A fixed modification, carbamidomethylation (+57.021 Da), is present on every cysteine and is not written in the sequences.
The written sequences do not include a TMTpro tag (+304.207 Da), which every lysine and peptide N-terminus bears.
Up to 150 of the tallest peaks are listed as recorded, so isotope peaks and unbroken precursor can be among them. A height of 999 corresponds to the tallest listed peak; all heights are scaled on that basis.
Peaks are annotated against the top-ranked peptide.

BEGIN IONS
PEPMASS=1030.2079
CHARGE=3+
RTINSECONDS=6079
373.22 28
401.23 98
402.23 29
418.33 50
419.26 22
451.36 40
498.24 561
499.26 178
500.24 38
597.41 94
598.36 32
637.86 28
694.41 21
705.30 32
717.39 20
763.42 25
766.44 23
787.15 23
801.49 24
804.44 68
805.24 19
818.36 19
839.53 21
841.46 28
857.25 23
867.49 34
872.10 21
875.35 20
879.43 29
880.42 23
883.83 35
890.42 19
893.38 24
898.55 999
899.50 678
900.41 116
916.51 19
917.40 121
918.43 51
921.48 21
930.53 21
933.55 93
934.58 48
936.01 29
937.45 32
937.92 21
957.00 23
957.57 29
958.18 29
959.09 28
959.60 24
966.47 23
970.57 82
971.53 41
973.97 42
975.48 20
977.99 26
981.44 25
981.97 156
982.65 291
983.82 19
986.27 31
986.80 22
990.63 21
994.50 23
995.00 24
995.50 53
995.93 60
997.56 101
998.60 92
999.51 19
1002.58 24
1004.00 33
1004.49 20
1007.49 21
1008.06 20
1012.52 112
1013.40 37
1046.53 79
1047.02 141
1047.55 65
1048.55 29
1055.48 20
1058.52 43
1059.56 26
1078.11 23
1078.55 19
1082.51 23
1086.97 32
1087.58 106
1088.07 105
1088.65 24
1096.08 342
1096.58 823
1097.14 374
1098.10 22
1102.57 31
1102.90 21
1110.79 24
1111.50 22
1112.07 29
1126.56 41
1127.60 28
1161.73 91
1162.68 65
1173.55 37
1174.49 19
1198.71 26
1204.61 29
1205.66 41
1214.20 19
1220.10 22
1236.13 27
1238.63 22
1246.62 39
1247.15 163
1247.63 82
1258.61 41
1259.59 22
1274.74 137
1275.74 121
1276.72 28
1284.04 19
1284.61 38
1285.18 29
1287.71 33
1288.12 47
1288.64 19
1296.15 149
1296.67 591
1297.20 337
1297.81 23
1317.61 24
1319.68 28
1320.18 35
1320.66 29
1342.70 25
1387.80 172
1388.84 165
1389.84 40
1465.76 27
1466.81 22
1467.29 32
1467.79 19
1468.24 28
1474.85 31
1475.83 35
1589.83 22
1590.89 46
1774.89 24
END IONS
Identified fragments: 898.55 = y8, 899.50 = y8 iso1, 1296.67 = b22 2+, 498.24 = y4, 1096.08 = b18 2+, 499.26 = y4 iso1, 1387.80 = b10, 1388.84 = b10 iso1, 981.97 = b16 2+, 1047.02 = b17 2+, 1274.74 = b9, 1275.74 = b9 iso1, 1012.52 = y19-NH3 2+ or y19-H2O 2+, 997.56 = y9, 401.23 = y3, 597.41 = y5, 933.55 = b6, 1161.73 = b8, 1162.68 = b8 iso1, 418.33 = b1, 934.58 = b6 iso1, 1126.56 = y10, 598.36 = y5 iso1, 1474.85 = b11, 402.23 = y3 iso1, 1127.60 = y10 iso1, 763.42 = b4, 801.49 = y7, 1589.83 = b12
Call: LSEEGIDLLLSDSTNAEVPGFVPPER (0.99)
Modifications: only the fixed ones
Chemical formula: C130[13C]7H219N31[15N]2O47
Theoretical neutral mass: 3087.5937 Da
Error: +2.7 ppm
Bond coverage: 15 of 25
Protein: Ribonuclease J (rnj, A0A291QGQ4)
Taxon: Streptomyces formicae
Residues whose order the peaks leave open: S2-E4, G5-I6, D7-L8, S13-A16, G20-F21, P24-R26

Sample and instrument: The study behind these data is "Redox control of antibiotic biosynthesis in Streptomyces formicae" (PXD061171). The sample was sourced from Streptomyces formicae. Proteins were digested with trypsin. Fragmentation: CID; instrument: Orbitrap Eclipse. Fragment tolerance: 0.5 m/z.